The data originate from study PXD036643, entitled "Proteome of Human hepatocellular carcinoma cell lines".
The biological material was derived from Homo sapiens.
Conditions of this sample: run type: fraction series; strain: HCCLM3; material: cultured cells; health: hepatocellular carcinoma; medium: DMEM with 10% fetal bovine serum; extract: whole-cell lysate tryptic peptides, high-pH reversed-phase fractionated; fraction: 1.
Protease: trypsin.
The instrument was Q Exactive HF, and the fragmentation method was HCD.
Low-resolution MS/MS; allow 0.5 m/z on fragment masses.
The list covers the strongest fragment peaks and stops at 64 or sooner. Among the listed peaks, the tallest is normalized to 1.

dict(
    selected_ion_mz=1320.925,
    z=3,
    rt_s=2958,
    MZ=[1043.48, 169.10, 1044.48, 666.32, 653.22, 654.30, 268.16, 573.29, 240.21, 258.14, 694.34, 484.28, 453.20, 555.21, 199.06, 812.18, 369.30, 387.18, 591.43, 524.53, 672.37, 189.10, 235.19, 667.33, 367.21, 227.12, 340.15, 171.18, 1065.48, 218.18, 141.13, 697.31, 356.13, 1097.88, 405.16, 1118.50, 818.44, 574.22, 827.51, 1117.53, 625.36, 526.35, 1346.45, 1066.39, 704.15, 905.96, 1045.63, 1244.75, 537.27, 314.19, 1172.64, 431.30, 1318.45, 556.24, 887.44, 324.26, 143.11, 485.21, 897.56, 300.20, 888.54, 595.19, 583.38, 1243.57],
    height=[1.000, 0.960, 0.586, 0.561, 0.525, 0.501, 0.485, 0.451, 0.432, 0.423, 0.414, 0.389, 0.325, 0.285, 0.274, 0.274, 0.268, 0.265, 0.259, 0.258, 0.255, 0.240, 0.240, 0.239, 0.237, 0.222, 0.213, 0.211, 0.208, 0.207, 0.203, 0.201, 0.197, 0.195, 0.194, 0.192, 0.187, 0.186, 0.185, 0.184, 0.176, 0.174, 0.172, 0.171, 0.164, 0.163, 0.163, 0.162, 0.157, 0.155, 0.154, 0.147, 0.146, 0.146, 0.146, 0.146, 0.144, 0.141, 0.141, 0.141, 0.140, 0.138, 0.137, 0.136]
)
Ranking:
  STSEPAVPPEEAEPHTEPEEQVPVEAEPQNIEDEAK with a sodium ion in place of a proton (+21.982 Da) (unlocalised) (confidence 40%)
Assignments:
171.18  b2-H2O
189.10  b2
218.18  y2
258.14  b3-H2O
591.43  y5
595.19  b6
694.34  b7
704.15  y6
818.44  y7
905.96  b17(2+)
1043.48  y9
1044.48  y9 isotope
1118.50  a11
1172.64  y10
1243.57  y11
1346.45  b13